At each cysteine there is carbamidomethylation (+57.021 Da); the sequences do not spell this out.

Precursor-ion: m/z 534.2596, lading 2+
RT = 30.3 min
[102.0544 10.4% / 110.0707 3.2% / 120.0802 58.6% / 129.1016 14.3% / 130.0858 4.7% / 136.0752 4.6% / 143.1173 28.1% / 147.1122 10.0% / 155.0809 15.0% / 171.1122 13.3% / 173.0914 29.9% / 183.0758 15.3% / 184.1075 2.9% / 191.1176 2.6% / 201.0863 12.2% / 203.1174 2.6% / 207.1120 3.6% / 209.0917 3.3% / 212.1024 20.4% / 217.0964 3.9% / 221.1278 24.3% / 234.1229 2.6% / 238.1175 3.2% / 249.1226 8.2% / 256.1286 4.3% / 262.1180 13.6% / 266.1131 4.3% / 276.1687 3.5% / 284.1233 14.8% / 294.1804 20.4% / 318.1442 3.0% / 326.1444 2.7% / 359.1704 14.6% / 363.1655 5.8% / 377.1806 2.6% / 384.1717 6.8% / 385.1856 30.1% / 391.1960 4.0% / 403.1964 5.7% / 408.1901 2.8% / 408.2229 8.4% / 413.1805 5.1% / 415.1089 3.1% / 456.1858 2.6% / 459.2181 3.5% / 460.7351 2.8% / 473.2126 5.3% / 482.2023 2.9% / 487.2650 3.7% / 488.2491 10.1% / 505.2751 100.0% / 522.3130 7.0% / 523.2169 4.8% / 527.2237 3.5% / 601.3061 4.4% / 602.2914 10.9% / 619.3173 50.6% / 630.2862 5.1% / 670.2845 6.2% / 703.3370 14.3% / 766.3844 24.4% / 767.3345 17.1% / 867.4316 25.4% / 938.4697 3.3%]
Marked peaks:
- 147.1122: y1 +K
- 294.1804: y2 +F
- 408.2229: y3 +N
- 505.2751: y4 +P
- 619.3173: y5 +N
- 766.3844: y6 +F
- 867.4316: y7 +T
- 938.4697: y8 +A
- 201.0863: b2 +EA
- 129.1016: y1-H2O
- 130.0858: y1-NH3
- 276.1687: y2-H2O
- 391.1960: y3-NH3
- 487.2650: y4-H2O
- 488.2491: y4-NH3
- 602.2914: y5-NH3
- 460.7351: y8-H2O²⁺
- 183.0758: b2-H2O
- 284.1233: b3-H2O
- 102.0544: a1
- 173.0914: a2
- 184.1075: int. NP-CO
- 212.1024: int. NP
- 221.1278: int. TF-CO
- 234.1229: int. FN-CO
- 249.1226: int. TF
- 262.1180: int. FN
- 326.1444: int. NPN
- 359.1704: int. FNP
- 363.1655: int. TFN
- 473.2126: int. FNPN
- 120.0802: immonium F
Possible peptides:
- EATFNPNFK (confidence 99%)
Mods: none
Calculated monoisotopic mass: 1066.5084 Da
Share of listed intensity explained: 71%
Bond coverage: 8 of 8
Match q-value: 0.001
Source protein: Porin (Fjoh_1779, A5FJ03)
Organism: Flavobacterium johnsoniae
Measured neutral mass: 1066.505 Da
Termini: one end was not made by the enzyme
Order not shown by the fragments: none

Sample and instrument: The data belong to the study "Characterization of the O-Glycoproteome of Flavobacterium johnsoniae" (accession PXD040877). organism=Flavobacterium johnsoniae UW101. Recorded for this sample: strain: UW101; extract: SDS-PAGE gel bands, trypsin digest. The digestion used trypsin. Acquisition instrument: Orbitrap Fusion Lumos.